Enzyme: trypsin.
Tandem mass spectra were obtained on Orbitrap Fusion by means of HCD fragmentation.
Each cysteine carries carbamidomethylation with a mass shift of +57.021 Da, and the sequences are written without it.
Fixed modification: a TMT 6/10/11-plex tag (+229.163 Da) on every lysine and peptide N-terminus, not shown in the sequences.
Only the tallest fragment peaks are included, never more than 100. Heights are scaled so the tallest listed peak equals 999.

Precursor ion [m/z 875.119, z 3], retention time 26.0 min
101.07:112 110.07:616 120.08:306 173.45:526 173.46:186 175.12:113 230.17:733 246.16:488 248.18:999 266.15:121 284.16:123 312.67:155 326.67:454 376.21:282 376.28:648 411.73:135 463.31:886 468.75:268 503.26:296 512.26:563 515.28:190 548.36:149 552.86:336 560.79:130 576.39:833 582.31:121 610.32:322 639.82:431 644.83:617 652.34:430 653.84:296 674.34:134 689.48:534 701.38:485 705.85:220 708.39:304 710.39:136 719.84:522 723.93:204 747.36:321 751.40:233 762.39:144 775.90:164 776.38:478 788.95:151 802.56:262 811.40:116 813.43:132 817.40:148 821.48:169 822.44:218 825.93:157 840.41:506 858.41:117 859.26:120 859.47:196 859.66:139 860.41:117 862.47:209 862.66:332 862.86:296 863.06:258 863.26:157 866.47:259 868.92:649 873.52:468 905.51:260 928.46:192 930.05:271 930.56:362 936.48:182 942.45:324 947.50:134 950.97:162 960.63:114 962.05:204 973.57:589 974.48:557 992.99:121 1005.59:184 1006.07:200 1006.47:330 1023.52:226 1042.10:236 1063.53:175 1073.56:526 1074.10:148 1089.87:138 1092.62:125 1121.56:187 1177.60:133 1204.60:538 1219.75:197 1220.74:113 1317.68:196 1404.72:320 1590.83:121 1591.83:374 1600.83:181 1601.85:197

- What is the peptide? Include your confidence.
  NGNHVANSPVSIMVVQSEIGDAR
Reliability: 0.99

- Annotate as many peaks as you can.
  - 101.07: Imm-Q
- 110.07: Imm-H
- 175.12: y1+
- 230.17: cleaved tag
- 246.16: y2+
- 266.15: y5++
- 284.16: internal-SPV
- 326.67: b4++
- 376.21: b5++
- 411.73: b6++
- 468.75: b7++
- 503.26: b8-H2O++
- 512.26: b8++
- 515.28: b3+
- 560.79: b9++
- 610.32: b10++
- 644.83: b11-H2O++
- 652.34: b4+
- 653.84: b11++
- 701.38: b12-H2O++
- 710.39: b12++
- 747.36: y7+
- 751.40: b5+
- 775.90: b13++
- 822.44: b6+
- 928.46: y18-NH3++
- 936.48: b7+
- 974.48: y9+
- 1023.52: b8+
- 1073.56: y10+
- 1204.60: y11+
- 1317.68: y12+
- 1404.72: y13+
- 1600.83: y15+

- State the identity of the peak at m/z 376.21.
  The identity of the m/z 376.21 peak is b5++: the first 5 residues (NGNHV), charge 2+.

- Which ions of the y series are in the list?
  y1, y2, y5, y7, y9, y10, y11, y12, y13 and y15.

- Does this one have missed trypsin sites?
  Zero.